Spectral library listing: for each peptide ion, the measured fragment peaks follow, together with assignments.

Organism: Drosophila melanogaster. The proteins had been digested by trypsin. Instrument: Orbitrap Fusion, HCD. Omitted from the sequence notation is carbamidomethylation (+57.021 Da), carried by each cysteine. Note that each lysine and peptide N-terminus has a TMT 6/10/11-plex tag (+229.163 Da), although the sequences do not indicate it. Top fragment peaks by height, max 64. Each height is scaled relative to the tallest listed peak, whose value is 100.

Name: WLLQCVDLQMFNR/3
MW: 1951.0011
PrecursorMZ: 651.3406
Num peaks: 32
110.071 21
113.310 15
119.311 19
120.081 66 immonium F
124.578 18
133.043 26 immonium C(cam)
155.788 16
155.824 15
157.162 17
167.081 20
175.119 27 y_1+
197.474 19
222.152 20
227.961 61
230.170 44 cleaved tag
272.136 20 y_2-NH3+
335.606 17
376.276 34
416.250 24 b_1+
423.215 17
529.333 100 b_2+
583.071 17
642.416 36 b_3+
695.324 20 y_5+
770.474 25 b_4+
839.499 29
923.439 31 y_7+
976.739 19
1002.514 18
1345.732 20
1555.571 25
1960.362 19
ID confidence: near certain, 99%

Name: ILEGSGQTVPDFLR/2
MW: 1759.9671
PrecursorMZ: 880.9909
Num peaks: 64
110.071 6
120.081 17 immonium F
136.075 4
141.102 7
143.118 6
158.092 4 y_1-NH3+
159.091 4
169.097 8
175.119 41 y_1+
188.159 5
201.123 7
204.134 12
211.144 6
213.087 10
227.955 17
227.966 14
230.170 100 cleaved tag
233.164 5
254.150 5
282.145 5
303.202 9
315.258 30 a_1+
343.254 55 b_1+
345.197 6
353.181 8
360.155 8 int. PDF
369.738 9
376.275 13
435.271 33 y_3+
456.337 20 b_2+
458.280 8
475.288 5
511.342 4
557.350 6
557.386 8 a_3+
568.272 6
585.381 8 b_3+
628.424 4
630.324 7 y_5-NH3+
639.401 12
647.349 9 y_5+
729.433 5 b_5+
753.473 5
786.452 5 b_6+
872.485 5
904.448 7
910.518 18
914.511 8 b_7+
997.555 7 b_8-H2O+
1016.564 9
1041.560 13
1080.467 6
1097.617 5
1176.602 5 y_11+
1177.602 15
1188.628 11
1205.572 6
1306.634 27
1419.723 30
1532.803 10
1586.822 10
1603.845 25
1606.847 12
1607.849 15
ID confidence: near certain, 99%

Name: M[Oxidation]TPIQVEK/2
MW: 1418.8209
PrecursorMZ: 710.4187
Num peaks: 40
110.071 24
162.741 4
172.774 4
175.119 6
176.159 5
183.149 5
227.961 21
230.170 48 cleaved tag
285.212 7
313.208 12
339.203 5 int. PIQ
360.245 5
370.229 5
376.275 24 y_1+
386.259 9
406.239 4
414.255 18 b_2-CH4SO+
439.361 5
489.362 7
498.769 6
505.318 11 y_2+
598.377 4
604.386 17 y_3+
624.393 5 b_4-CH4SO+
678.418 100 precursor-CH4SO++
732.445 6 y_4+
752.450 8 b_5-CH4SO+
816.445 5 b_5+
845.529 8 y_5+
901.434 5
942.582 45 y_6+
1043.110 4
1043.631 9 y_7+
1061.048 4
1095.885 5
1126.666 7
1161.453 4
1197.703 18
1200.714 12
1373.983 4
ID confidence: near certain, 99%

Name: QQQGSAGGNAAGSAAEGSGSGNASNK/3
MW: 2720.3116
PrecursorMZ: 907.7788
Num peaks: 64
143.081 7 int. AA
145.061 6 int. GS
172.071 5 int. GN
186.087 6 int. QG
198.087 13 int. GSA-H2O
201.087 6 int. AE
216.098 5 int. GSA
229.093 10 int. GGN
230.170 37 cleaved tag
243.108 5 int. GNA
255.108 5
269.124 7
287.135 4 int. AAGS
300.130 11 int. AGGN
326.145 6
336.187 5
358.228 12 b_1+
370.698 7
371.168 4
376.275 20 y_1+
379.703 4
406.216 11
443.732 8
472.243 6
486.287 18 b_2+
490.318 23 y_2+
520.259 4
520.754 4
529.265 10
555.778 9
556.272 12
564.783 100
577.350 43 y_3+
586.350 5 a_3+
591.789 5
600.302 6
614.346 26 b_3+
648.387 24 y_4+
671.367 18 b_4+
730.403 5 a_5+
740.389 9 b_5-H2O+
758.399 31 b_5+
762.430 11 y_5+
801.441 7 y_6-H2O+
802.434 5
811.425 6 b_6-H2O+
819.452 23 y_6+
829.436 37 b_6+
886.458 16 b_7+
943.479 20 b_8+
963.506 24 y_8+
1050.537 12 y_9+
1057.522 28 b_9+
1090.538 5 y_10-NH3+
1100.565 7 a_10+
1107.558 33 y_10+
1128.559 20 b_10+
1199.596 14 b_11+
1218.590 5 y_11-H2O+
1236.601 15 y_11+
1256.616 6 b_12+
1307.637 11 y_12+
1343.648 7 b_13+
1414.688 4 b_14+
ID confidence: near certain, 99%